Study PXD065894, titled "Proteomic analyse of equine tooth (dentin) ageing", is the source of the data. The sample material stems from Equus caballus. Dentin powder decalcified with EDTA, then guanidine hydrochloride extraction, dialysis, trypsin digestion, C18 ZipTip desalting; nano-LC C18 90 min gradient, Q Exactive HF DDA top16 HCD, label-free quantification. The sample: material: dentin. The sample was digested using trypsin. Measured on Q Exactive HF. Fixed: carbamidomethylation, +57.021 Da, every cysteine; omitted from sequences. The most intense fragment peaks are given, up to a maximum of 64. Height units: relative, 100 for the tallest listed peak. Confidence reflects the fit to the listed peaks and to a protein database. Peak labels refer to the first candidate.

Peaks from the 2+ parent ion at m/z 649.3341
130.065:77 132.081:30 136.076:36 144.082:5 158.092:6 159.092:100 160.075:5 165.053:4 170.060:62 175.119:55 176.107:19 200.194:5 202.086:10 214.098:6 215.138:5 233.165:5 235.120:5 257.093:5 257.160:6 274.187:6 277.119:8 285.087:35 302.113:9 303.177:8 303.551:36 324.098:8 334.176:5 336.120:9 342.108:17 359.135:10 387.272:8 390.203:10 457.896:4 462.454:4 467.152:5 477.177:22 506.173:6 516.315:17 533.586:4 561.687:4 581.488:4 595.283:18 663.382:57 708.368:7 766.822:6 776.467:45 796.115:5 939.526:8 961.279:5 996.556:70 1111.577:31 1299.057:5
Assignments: 175.119 = y1; 274.187 = y2; 387.272 = y3; 516.315 = y4; 663.382 = y5; 776.467 = y6; 939.526 = y7; 996.556 = y8; 1111.577 = y9; 302.113 = b2; 359.135 = b3; 158.092 = y1-NH3; 257.160 = y2-NH3; 285.087 = b2-NH3; 342.108 = b3-NH3; 277.119 = internal-FE; 334.176 = internal-GYL; 336.120 = internal-N[Deamidated]GY; 390.203 = internal-LFE; 136.076 = imm. Y; 159.092 = imm. W
Proposed peptide: WN[Deamidated]GYLFELVR (near certain)
Elemental formula: C63H88N14O16 | Bonds covered: 9 of 9 | Organism: Equus caballus